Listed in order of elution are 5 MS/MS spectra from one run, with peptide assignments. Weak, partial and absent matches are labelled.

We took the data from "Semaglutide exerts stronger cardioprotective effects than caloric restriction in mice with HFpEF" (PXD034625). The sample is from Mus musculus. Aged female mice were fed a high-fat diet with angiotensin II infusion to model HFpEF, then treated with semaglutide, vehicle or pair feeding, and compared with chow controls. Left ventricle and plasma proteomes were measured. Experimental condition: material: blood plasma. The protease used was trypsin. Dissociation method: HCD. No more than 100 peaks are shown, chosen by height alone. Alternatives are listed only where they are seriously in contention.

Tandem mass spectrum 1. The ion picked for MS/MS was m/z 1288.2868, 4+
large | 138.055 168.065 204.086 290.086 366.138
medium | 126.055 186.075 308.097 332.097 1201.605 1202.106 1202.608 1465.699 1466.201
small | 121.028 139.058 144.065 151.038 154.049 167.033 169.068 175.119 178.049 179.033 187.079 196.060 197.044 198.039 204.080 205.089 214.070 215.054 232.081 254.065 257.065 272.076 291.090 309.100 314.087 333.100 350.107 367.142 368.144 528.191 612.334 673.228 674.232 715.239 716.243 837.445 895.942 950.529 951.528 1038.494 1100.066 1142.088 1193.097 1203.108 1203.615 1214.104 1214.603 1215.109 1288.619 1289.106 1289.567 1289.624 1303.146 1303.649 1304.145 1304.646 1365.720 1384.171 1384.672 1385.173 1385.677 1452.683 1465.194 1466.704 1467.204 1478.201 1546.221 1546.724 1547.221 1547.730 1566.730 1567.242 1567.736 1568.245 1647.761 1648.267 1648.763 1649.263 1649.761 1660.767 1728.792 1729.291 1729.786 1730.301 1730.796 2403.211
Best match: LQEGALPQLPPGYPPHSGAN(HexNAc6Hex5NeuGc3)R isolated at M+1
Conf.: 90%
Formula: C209H330N38O111
Calculated monoisotopic mass: 5148.1346 Da
Matched intensity: 76%
Fragment matches: 204.09 HexNAc, 138.06 HexNAc fragment, 366.14 HexHexNAc, 168.07 HexNAc-2H2O, 290.09 NeuGc-H2O, 186.08 HexNAc-H2O, 1202.11 Y1²⁺+i, 308.10 NeuGc, 1202.61 Y1²⁺+2i, 1201.61 Y1²⁺, 1465.70 Y4²⁺+i, 1466.20 Y4²⁺+2i, 367.14 HexHexNAc+i, 205.09 HexNAc+i, 950.53 b9, 291.09 NeuGc-H2O+i, 1546.72 Y5²⁺+i, 1303.65 Y2²⁺+i, 1384.67 Y3²⁺+i, 1465.19 Y4²⁺, 139.06 HexNAc fragment+i, 144.07 HexNAc fragment, 169.07 HexNAc-2H2O+i, 1466.70 Y4²⁺+3i, 1385.17 Y3²⁺+2i, 1304.15 Y2²⁺+2i, 1203.11 Y1²⁺+3i, 1384.17 Y3²⁺, 1547.22 Y5²⁺+2i, 951.53 b9+i, 1303.15 Y2²⁺, 528.19 Hex2HexNAc, 1547.73 Y5²⁺+3i, 309.10 NeuGc+i, 1385.68 Y3²⁺+3i, 612.33 b6, 187.08 HexNAc-H2O+i, 1546.22 Y5²⁺, 368.14 HexHexNAc+2i, 1100.07 Y0²⁺, 1304.65 Y2²⁺+3i, 837.45 b8, 175.12 y1

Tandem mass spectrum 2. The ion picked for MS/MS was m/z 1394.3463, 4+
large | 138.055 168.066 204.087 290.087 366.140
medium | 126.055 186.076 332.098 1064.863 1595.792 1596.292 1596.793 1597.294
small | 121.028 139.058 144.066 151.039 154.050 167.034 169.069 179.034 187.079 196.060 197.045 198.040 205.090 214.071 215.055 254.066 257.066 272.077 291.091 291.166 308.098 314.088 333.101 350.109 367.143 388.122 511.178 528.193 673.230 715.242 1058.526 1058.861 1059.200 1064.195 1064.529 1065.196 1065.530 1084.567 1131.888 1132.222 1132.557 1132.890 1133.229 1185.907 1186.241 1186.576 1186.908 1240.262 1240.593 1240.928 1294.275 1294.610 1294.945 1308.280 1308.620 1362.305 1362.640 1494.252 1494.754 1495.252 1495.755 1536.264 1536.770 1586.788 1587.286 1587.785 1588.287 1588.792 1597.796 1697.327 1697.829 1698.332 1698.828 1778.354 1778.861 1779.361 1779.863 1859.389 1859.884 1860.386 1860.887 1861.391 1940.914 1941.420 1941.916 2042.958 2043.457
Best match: unknown

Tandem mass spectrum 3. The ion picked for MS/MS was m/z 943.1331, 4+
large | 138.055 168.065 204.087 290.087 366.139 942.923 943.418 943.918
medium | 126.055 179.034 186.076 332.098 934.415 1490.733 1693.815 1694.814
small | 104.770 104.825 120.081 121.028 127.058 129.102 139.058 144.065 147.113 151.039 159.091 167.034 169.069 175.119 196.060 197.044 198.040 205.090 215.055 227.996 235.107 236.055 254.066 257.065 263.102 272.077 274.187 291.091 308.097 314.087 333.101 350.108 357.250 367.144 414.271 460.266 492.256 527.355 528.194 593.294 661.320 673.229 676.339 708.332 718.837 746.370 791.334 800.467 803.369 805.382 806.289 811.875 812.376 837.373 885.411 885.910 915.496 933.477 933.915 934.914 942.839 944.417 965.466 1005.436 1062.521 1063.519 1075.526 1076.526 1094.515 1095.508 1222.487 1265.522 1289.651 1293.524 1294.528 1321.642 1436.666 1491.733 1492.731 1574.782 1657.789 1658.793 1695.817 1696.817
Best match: N(HexNAc5Hex4NeuGc2)STLC(cam)DLC(cam)IGPLK isolated at M+1
Conf.: 90%
Formula: C148H246N24O84S2
Calculated monoisotopic mass: 3767.5157 Da
Matched intensity: 48%
Fragment matches: 204.09 HexNAc, 138.06 HexNAc fragment, 168.07 HexNAc-2H2O, 366.14 HexHexNAc, 290.09 NeuGc-H2O, 186.08 HexNAc-H2O, 1693.82 Y1, 1694.81 Y1+i, 1490.73 Y0, 205.09 HexNAc+i, 1491.73 Y0+i, 139.06 HexNAc fragment+i, 308.10 NeuGc, 1695.82 Y1+2i, 367.14 HexHexNAc+i, 144.07 HexNAc fragment, 528.19 Hex2HexNAc, 1075.53 y9, 291.09 NeuGc-H2O+i, 414.27 y4, 169.07 HexNAc-2H2O+i, 1492.73 Y0+2i, 147.11 y1, 1696.82 Y1+3i, 527.36 y5, 357.25 y3, 800.47 y7, 1289.65 y11, 1076.53 y9+i, 129.10 y1-H2O, 915.50 y8

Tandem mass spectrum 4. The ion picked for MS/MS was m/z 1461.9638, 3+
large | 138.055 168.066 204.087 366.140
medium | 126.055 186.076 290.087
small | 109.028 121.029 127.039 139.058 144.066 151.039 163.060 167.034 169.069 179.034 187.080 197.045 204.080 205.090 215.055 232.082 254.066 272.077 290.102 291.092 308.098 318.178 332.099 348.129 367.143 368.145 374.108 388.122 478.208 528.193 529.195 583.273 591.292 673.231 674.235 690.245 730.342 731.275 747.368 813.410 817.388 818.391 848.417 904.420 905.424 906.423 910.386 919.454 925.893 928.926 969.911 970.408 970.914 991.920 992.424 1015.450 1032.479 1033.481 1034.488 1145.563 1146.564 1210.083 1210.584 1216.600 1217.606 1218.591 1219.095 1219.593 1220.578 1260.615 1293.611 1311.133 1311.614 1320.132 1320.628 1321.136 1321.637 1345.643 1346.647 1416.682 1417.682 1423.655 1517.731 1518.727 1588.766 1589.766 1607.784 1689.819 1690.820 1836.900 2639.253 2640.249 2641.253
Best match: SLGEVNFTATAEALQSPELC(cam)GNK, glycosylated (about 1947 Da of glycan, composition uncertain), taking the precursor as the M+1 isotope peak
Conf.: 90%
Fragment matches: 204.09 HexNAc, 138.06 HexNAc fragment, 366.14 HexHexNAc, 168.07 HexNAc-2H2O, 186.08 HexNAc-H2O, 367.14 HexHexNAc+i, 904.42 y8, 817.39 y7, 528.19 Hex2HexNAc, 205.09 HexNAc+i, 139.06 HexNAc fragment+i, 144.07 HexNAc fragment, 169.07 HexNAc-2H2O+i, 905.42 y8+i, 1032.48 y9, 1216.60 y11, 1320.13 Y1²⁺, 1145.56 y10, 1218.59 Y0²⁺, 1320.63 Y1²⁺+i, 1518.73 y14+i, 1517.73 y14, 818.39 y7+i, 1219.10 Y0²⁺+i, 1416.68 y13, 1588.77 y15, 1345.64 y12, 478.21 y4, 1689.82 y16, 747.37 b7, 591.29 y5, 1321.14 Y1²⁺+2i, 1219.59 Y0²⁺+2i, 1033.48 y9+i, 187.08 HexNAc-H2O+i, 1146.56 y10+i, 318.18 y3, 1589.77 y15+i, 1690.82 y16+i, 848.42 b8, 1346.65 y12+i, 2639.25 Y1, 2640.25 Y1+i, 368.15 HexHexNAc+2i, 1217.61 y11+i, 529.20 Hex2HexNAc+i, 1417.68 y13+i, 906.42 y8+2i, 2641.25 Y1+2i, 1321.64 Y1²⁺+3i, 1034.49 y9+2i

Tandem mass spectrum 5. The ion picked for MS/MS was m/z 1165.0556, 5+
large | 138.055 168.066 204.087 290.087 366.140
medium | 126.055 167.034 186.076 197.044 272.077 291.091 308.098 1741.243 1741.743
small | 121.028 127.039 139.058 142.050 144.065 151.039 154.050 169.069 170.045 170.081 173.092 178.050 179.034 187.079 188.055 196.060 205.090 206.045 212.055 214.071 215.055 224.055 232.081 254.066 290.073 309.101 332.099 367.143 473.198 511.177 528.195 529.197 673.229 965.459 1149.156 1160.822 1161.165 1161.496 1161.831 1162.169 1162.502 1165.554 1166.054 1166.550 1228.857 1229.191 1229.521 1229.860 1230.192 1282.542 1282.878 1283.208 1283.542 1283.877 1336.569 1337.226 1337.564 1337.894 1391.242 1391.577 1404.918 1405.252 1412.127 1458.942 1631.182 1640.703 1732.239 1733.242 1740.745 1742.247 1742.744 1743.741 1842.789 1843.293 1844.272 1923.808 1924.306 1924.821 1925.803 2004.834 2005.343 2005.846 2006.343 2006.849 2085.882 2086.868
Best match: TANDAIQDMLC(cam)DMEGLPQKHN(HexNAc4Hex5NeuGc3)FSHC(cam)C(cam)GK
Conf.: 90%
Formula: C228H362N48O118S5
Calculated monoisotopic mass: 5820.2405 Da
Matched intensity: 64%
Fragment matches: 204.09 HexNAc, 290.09 NeuGc-H2O, 138.06 HexNAc fragment, 168.07 HexNAc-2H2O, 366.14 HexHexNAc, 186.08 HexNAc-H2O, 308.10 NeuGc, 1741.24 Y1²⁺+i, 1741.74 Y1²⁺+2i, 291.09 NeuGc-H2O+i, 1742.25 Y1²⁺+3i, 367.14 HexHexNAc+i, 205.09 HexNAc+i, 144.07 HexNAc fragment, 139.06 HexNAc fragment+i, 169.07 HexNAc-2H2O+i, 1740.75 Y1²⁺, 1161.50 Y1³⁺+2i, 528.20 Hex2HexNAc, 1161.83 Y1³⁺+3i, 1161.17 Y1³⁺+i, 1282.54 y21²⁺, 187.08 HexNAc-H2O+i, 473.20 b5, 1336.57 Y4³⁺, 309.10 NeuGc+i, 529.20 Hex2HexNAc+i, 1160.82 Y1³⁺, 173.09 b2